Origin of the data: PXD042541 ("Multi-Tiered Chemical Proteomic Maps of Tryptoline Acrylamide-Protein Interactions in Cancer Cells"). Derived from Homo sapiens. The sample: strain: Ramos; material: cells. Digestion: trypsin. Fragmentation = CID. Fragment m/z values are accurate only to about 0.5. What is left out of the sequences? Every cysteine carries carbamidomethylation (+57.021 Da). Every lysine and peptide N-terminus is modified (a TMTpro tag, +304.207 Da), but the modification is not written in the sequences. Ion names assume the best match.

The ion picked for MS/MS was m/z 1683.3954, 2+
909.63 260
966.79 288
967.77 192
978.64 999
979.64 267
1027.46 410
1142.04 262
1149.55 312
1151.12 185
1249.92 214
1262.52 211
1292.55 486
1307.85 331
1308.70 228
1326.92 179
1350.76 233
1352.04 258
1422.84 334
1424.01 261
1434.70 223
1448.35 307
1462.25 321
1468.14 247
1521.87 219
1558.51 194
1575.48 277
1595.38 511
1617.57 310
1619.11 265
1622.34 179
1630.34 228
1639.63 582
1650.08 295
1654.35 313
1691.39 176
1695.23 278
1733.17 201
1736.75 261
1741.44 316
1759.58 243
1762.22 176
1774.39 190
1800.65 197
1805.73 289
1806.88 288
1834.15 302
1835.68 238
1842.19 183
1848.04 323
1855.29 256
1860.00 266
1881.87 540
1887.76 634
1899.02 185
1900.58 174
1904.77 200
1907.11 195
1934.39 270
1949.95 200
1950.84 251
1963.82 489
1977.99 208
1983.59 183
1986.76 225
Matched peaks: y6 = 978.64, y9 +DTL = 1307.85, y10 +D = 1422.84, y11 +V = 1521.87, b5 = 909.63, b6 +G = 966.79, b9 +PDA = 1249.92, b10 +T = 1350.76, b13 +GPN = 1619.11, b6 iso1 = 967.77, y6 iso1 = 979.64, y9 iso1 = 1308.70, y10 iso1 = 1424.01
Interpretation: SIWAFGPDATGPNILVDDTLPSEVDK (probable, 90%)
Modified residues: only the fixed ones | Molecular formula: C140[13C]14H239N31[15N]4O48 | Theoretical neutral mass: 3364.7688 Da | Organism: Homo sapiens | Neutral mass: 3364.776 Da | Order taken from the database: S1-F5, P7-A9, G11-N13, D18-L20, P21-K26